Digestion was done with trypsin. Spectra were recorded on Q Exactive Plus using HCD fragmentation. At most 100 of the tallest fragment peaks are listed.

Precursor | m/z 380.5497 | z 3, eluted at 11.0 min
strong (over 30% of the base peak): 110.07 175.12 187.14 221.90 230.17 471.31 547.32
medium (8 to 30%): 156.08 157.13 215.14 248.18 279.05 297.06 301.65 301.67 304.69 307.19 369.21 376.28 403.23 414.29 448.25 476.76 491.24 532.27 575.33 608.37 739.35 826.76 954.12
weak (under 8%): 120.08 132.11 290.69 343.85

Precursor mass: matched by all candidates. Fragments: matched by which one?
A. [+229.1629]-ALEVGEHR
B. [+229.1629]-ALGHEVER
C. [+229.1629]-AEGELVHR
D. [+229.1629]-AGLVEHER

B, [+229.1629]-ALGHEVER. The b and y ions that match come to 2 for A, 8 for B, 1 for C and 2 for D.

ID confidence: very likely
Matched peaks:
110.07  Imm-H
175.12  y1
230.17  tag ion
304.69  b4^2+
369.21  b5^2+
403.23  y3
414.29  b2
471.31  b3
532.27  y4
608.37  b4